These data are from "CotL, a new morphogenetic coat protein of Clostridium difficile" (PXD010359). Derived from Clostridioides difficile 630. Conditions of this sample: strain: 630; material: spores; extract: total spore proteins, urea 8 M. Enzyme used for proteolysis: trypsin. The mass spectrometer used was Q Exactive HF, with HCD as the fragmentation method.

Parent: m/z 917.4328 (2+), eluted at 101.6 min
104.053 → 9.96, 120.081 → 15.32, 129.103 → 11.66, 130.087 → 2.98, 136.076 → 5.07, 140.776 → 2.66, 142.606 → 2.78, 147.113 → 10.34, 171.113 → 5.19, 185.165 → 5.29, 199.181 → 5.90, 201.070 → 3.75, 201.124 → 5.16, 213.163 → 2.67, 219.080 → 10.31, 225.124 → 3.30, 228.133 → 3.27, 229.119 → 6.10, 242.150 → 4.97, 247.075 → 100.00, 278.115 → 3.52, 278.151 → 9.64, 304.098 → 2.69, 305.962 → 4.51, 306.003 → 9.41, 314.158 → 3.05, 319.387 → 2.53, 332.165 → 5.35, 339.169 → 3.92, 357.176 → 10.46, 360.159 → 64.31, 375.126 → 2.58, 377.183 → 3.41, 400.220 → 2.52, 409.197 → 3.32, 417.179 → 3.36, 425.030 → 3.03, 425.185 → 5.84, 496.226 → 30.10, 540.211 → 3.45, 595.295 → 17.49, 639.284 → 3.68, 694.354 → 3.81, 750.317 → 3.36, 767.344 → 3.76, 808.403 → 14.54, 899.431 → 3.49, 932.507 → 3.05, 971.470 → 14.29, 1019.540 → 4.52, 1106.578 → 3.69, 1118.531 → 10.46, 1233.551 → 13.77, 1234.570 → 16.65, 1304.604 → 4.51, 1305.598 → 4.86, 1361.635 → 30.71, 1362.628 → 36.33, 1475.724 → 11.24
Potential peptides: {"MDILGADFYNVVSMMK": "confident"}
Modified residues: none
Elemental formula: C81H128N18O24S3
Precursor error: -0.0 ppm
Bonds covered: 14 of 15
Protein: Elongation factor G (fusA, Q18CF4)
Residues: 137-152
Protein's organism: Clostridioides difficile
Precursor neutral mass: 1832.851 Da
Order taken from the database: M1-D2
Assignments:
y1	147.113
y2	278.151
y3	409.197
y4	496.226
y5	595.295
y6	694.354
y7	808.403
y8	971.470
y9	1118.531
y10	1233.551
y11	1304.604
y12	1361.635
b2	247.075
b3	360.159
y1-H2O	129.103
y1-NH3	130.087
a2	219.080
a3	332.165
int(LG)	171.113
int(DI-CO)	201.124
int(DI)	229.119
int(LGA)	242.150
int(YN)	278.115
int(LGAD)	357.176
int(YNV)	377.183
int(NVVS)	400.220
int(FYN)	425.185
int(DFYN)	540.211
imm M	104.053
imm F	120.081
imm Y	136.076
y11 isotope	1305.598
y12 isotope	1362.628